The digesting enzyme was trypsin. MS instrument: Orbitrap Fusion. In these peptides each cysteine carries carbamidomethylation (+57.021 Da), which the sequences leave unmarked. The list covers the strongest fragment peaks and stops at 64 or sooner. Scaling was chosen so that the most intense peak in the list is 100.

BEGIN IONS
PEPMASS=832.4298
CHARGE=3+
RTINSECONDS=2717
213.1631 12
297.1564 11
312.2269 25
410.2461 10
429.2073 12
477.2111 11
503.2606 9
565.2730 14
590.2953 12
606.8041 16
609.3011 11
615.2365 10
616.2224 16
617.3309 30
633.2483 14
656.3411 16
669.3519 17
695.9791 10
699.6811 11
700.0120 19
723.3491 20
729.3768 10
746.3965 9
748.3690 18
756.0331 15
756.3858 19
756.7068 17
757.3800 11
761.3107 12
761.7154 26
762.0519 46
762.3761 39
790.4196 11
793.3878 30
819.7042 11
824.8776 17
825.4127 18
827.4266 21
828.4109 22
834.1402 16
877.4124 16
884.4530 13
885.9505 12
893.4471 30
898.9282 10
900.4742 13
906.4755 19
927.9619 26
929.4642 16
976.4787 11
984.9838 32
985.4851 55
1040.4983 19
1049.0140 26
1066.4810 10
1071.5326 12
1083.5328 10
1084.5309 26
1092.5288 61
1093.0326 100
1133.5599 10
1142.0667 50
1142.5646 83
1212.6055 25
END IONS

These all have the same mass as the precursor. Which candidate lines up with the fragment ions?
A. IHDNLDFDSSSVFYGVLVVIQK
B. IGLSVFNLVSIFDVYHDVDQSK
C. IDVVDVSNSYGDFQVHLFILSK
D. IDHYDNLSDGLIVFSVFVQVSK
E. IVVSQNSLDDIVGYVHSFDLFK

Answer: E

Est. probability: 99%
Assignments:
  669.35 y5
  756.39 y6
  893.45 y7
  1212.61 y10
  606.80 y10^2
  656.34 y11^2
  884.45 y15^2
  927.96 y16^2
  984.98 y17^2
  1049.01 y18^2
  1092.53 y19^2
  1142.07 y20^2
  761.72 y20^3
  213.16 b2
  312.23 b3
  1071.53 b10
  976.48 y17-17^2
  1040.50 y18-17^2
  1083.53 y19-18^2
  1133.56 y20-17^2
  1093.03 b20-17^2
  429.21 internal VSQN
  762.05 y20^3 M+1
  985.49 y17^2 M+1
  1142.56 y20^2 M+1